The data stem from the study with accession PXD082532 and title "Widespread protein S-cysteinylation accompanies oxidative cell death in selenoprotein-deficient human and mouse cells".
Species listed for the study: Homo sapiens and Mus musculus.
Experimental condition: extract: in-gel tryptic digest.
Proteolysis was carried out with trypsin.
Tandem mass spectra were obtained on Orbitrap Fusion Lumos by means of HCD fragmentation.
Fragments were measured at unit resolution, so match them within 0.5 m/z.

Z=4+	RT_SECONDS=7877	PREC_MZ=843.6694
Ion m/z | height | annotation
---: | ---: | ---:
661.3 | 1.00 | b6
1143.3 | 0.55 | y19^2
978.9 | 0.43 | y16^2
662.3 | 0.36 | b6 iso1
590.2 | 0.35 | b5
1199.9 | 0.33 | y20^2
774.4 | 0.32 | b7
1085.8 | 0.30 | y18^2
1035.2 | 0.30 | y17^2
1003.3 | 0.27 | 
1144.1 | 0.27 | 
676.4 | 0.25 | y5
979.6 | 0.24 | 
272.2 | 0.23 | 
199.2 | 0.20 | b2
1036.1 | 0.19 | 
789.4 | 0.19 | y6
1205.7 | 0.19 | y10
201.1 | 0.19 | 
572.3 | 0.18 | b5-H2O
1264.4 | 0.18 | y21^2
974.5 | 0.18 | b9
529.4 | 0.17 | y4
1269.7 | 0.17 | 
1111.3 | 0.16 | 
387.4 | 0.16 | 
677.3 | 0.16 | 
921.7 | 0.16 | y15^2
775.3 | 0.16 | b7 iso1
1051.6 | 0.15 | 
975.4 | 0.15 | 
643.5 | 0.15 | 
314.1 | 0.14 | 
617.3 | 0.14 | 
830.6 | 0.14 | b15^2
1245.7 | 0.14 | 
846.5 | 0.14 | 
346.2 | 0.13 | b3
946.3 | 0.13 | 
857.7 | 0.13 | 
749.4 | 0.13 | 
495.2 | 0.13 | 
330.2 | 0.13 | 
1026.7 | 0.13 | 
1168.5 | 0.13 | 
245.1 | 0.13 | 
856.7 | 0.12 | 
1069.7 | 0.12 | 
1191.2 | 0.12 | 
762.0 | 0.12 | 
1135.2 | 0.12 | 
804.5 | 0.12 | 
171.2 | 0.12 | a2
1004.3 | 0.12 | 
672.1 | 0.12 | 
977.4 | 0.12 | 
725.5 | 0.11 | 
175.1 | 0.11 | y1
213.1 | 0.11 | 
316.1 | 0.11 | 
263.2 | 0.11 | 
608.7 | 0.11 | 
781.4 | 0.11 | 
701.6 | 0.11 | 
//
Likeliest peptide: [+26.0157]-TAFDEAIAELDTLNEESYKDSTLIM[+15.9949]QLLR
Reliability: 80%
Neutral mass: 3370.648 Da